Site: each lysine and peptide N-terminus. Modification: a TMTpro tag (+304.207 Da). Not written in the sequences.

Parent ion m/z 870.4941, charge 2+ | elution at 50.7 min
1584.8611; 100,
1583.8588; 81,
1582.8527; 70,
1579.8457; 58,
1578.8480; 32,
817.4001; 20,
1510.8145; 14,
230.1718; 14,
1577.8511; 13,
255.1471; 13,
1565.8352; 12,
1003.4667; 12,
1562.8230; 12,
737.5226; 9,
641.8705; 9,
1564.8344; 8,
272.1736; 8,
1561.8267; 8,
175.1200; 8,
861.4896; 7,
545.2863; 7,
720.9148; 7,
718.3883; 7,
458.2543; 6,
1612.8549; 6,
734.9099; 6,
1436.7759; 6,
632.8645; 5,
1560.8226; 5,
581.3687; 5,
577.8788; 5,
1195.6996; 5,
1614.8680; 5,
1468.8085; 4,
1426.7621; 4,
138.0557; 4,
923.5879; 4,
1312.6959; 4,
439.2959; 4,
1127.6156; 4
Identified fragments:
mz,ion
175.1200,y1
255.1471,y2-NH3
272.1736,y2
458.2543,y3
545.2863,y4
632.8645,b7-H2O++
641.8705,b7++
734.9099,b8++
737.5226,b1
817.4001,y7
861.4896,parent-H2O++
923.5879,b3
1003.4667,y9
1195.6996,b6
1468.8085,b8
ID: KGESGQSWPR
Probability correct: 99%
Could also be: none close
Molecular formula: C64[13C]14H124N18[15N]4O22
Error: +7.2 ppm
Intensity explained: 20%
Backbone bonds with an ion: 6 of 9
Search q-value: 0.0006
Protein: Prostaglandin E synthase 3 (Ptges3, Q9R0Q7)
Residues: 79-88
Neutral mass: 1738.974 Da
Residues the ladder does not order: G2-E3, S4-Q6

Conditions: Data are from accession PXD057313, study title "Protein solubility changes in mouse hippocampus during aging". Sample: Mus musculus. Experimental condition: run type: fraction series; material: hippocampus; fraction: 1. Enzyme used for proteolysis: trypsin. Mass spectrometer Orbitrap Exploris 480, fragmentation HCD.